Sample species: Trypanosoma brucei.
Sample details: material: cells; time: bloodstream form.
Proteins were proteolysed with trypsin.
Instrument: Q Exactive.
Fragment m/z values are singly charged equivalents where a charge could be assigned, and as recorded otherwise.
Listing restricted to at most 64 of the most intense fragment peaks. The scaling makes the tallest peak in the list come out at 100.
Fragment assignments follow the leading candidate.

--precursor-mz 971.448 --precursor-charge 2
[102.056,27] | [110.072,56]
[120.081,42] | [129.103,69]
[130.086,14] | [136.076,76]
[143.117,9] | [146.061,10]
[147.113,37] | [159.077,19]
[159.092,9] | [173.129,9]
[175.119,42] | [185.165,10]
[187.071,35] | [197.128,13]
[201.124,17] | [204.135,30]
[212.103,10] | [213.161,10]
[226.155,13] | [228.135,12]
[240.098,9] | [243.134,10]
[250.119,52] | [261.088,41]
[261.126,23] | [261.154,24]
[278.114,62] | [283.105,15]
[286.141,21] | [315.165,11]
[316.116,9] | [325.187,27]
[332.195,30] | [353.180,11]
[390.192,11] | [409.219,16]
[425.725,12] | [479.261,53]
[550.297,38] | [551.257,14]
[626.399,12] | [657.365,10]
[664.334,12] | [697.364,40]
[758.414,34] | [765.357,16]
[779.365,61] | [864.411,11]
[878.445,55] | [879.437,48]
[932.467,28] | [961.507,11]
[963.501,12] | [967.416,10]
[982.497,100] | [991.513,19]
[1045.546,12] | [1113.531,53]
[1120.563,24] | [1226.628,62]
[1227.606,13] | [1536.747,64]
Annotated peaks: 102.056 [E immonium]; 120.081 [F immonium]; 129.103 [y1-H2O]; 130.086 [y1-NH3]; 147.113 [y1]; 159.077 [a2]; 187.071 [b2]; 204.135 [y2]; 286.141 [internal-DGL]; 315.165 [y3-NH3]; 316.116 [b3]; 332.195 [y3]; 479.261 [y4]; 550.297 [y5]; 697.364 [y6]; 982.497 [y9]; 1113.531 [y10]; 1226.628 [y11]
Interpretation: GEEDDGLLMGDIFAFQGK
ID confidence: 99%
Other possibilities: nothing close
Theoretical neutral mass: 1940.8826 Da
Bonds covered: 11 of 17
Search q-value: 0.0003
From protein: Intraflagellar transport protein 122 homolog (Tb10.70.1660, Q38B65)
Observed mass: 1940.881 Da
Residues whose order the peaks leave open: G1-E2, D4-L7, G10-I12